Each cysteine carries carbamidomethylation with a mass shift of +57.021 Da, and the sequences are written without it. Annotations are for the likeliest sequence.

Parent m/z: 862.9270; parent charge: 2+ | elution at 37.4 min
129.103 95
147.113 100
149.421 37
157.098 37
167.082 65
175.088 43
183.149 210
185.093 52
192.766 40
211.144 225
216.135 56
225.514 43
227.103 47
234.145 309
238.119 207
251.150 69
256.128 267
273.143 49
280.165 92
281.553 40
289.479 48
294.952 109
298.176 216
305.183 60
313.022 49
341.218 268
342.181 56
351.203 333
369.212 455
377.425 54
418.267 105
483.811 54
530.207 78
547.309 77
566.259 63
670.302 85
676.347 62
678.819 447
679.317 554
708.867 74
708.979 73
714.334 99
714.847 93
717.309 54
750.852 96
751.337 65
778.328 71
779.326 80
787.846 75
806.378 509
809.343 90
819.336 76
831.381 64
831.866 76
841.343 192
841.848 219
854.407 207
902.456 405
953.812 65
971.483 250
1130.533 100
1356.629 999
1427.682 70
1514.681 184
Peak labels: y1 +K 147.113, y2 +S 234.145, y3 +A 305.183, y4 +L 418.267, y5 +E 547.309, y6 +E 676.347, y8 +PE 902.456, y10 +NN 1130.533, y12 +PE 1356.629, y12^2 678.819, y13 +A 1427.682, y13^2 714.334, y14 +S 1514.681, y15^2 +P 806.378, b2 +LP 211.144, b3 +S 298.176, b4 +A 369.212, y1-H2O 129.103, y2-H2O 216.135, y12-NH3^2 670.302, b3-H2O 280.165, b4-H2O 351.203, a2 183.149, a4 341.218, p-NH3^2 854.407, PS-CO internal 157.098, PS-H2O internal 167.082, PS internal 185.093, PE internal 227.103, PSA-H2O internal 238.119, PSA internal 256.128, y12^2+i 679.317
Proposed sequence: LPSAPENNPEEELASK
Confidence in the match: 90%
Mods: none
Theoretical neutral mass: 1723.8265 Da
Protein's organism: Homo sapiens
Order not fixed by the main ion series: P5-E6, P9-E10

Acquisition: Sample origin: Homo sapiens. Fragmentation type: HCD.